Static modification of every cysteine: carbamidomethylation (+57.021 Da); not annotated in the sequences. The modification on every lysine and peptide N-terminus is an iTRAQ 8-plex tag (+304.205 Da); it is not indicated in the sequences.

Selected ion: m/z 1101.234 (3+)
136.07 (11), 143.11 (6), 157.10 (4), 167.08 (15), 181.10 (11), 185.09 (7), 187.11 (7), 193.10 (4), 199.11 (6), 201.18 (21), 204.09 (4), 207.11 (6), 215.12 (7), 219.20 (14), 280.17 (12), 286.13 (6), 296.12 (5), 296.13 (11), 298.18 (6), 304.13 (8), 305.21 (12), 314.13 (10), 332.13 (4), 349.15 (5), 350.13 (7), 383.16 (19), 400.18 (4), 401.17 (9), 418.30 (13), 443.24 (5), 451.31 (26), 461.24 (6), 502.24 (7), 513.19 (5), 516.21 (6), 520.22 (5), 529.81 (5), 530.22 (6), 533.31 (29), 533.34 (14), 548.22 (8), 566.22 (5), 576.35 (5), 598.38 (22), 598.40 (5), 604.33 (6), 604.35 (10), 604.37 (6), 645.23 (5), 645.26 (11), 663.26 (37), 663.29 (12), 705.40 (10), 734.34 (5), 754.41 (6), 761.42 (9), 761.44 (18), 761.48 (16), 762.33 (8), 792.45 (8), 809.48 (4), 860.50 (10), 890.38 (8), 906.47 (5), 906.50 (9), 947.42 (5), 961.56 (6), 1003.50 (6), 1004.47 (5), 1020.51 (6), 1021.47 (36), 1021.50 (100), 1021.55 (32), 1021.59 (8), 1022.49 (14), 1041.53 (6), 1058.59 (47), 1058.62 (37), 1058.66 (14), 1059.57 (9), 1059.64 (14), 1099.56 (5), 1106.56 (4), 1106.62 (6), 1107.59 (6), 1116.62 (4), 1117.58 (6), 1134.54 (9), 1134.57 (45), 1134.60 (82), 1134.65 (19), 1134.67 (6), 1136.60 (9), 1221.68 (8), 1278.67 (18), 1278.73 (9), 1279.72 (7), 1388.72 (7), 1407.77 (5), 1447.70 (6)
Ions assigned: 451.31 y1, 598.38 y2, 761.44 y3, 860.50 y4, 961.56 y5, 1058.62 y6, 529.81 y6(2+), 1221.68 y7, 1278.67 y8, 418.30 b1, 533.31 b2, 604.37 b3, 705.40 b4, 792.45 b5, 906.50 b6, 1021.50 b7, 1134.60 b8, 1447.70 b11, 1388.72 y9-18, 1003.50 b7-18, 1004.47 b7-17, 1117.58 b8-17, 314.13 int(PSE), 350.13 int(SFD), 663.26 int(PSESFD), 136.07 immonium Y
Proposed peptide: LDATSNDIPSESFDVQGYPTVYFK
Est. probability: 0.99
Chemical formula: C136[13C]14H225N33[15N]2O48
Monoisotopic mass: 3300.6652 Da
Cleavages seen: 17 of 23
Protein match: Protein disulfide-isomerase (Ahy_A07g033739, A0A445C9Y8)
Organism: Arachis hypogaea
Neutral mass: 3300.680 Da
Order not fixed by the main ion series: P9-E11, S12-Q16

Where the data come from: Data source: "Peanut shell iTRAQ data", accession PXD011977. The material is from Arachis hypogaea. Recorded for this sample: run type: fraction series; material: shell; extract: high-pH reversed-phase peptide fraction; itraq channels: mixed treatment conditions. Digested with trypsin. Spectrometer: TripleTOF 5600.